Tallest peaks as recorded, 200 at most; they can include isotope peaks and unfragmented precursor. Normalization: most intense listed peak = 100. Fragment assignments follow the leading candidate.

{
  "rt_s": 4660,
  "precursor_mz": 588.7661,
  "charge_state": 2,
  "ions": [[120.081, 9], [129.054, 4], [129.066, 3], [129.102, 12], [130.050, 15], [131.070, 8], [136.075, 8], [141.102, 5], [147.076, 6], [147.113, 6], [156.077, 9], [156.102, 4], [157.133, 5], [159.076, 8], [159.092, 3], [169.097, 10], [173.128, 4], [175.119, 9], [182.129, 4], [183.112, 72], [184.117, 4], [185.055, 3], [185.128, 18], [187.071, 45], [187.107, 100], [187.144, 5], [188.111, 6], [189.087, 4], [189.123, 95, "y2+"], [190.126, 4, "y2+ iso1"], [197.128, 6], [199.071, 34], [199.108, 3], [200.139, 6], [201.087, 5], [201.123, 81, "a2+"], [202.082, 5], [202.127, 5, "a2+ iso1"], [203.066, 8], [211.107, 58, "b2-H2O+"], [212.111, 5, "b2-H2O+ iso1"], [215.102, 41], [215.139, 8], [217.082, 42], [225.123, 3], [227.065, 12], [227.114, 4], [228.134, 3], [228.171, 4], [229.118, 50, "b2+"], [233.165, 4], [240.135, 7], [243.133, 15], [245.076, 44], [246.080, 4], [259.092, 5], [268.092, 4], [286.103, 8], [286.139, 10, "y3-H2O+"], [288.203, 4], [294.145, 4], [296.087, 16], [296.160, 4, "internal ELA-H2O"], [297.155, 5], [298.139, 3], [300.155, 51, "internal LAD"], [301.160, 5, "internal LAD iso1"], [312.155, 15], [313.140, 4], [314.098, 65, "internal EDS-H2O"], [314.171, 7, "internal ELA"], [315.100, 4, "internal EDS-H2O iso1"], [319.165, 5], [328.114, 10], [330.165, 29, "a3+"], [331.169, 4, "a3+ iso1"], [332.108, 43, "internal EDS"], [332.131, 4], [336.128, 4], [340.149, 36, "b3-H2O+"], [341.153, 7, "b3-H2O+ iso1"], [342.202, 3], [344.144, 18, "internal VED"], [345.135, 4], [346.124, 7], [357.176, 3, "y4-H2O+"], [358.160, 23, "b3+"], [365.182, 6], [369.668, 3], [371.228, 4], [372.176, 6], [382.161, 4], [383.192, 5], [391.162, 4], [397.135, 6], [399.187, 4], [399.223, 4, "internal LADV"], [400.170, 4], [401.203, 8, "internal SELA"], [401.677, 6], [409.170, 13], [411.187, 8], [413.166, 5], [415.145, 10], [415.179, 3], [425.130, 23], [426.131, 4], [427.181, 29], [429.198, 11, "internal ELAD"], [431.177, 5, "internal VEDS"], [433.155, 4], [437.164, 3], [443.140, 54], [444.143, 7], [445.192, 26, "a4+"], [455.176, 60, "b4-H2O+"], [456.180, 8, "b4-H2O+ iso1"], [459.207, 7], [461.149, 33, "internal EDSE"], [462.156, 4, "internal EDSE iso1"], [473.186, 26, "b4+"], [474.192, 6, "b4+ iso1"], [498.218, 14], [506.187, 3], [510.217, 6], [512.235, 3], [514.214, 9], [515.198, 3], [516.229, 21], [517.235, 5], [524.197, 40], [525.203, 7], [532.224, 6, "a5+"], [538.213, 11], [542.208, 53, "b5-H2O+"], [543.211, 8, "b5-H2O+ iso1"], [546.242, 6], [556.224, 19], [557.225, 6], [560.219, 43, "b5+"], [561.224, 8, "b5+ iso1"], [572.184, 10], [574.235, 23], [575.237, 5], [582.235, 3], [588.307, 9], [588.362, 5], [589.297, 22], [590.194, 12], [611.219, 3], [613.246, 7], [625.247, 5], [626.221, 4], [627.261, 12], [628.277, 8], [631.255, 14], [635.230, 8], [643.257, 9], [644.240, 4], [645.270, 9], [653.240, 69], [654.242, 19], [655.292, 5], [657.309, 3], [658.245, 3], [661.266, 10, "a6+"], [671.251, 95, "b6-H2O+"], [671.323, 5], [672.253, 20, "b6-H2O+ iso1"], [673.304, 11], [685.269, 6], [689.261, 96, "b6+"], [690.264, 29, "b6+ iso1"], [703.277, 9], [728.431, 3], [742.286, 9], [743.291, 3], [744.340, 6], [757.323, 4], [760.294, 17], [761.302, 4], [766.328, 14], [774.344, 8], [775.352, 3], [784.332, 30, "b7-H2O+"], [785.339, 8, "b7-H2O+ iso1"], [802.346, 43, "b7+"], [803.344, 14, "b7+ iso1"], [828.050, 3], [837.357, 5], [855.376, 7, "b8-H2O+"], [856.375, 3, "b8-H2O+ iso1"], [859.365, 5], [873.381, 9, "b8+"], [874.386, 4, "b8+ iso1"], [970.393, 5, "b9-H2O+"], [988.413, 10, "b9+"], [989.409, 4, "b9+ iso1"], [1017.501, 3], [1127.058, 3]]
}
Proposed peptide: EVEDSELADVA [very strong]
Modifications: none
Molecular formula: C48H77N11O23
Calculated mass: 1175.5194 Da
Error: -1.5 ppm
Bond coverage: 8 of 10
Termini: one end was not made by the enzyme

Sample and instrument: The sample material stems from Marchantia polymorpha. Protease used: trypsin. Run on Orbitrap Exploris 480, fragmented with HCD.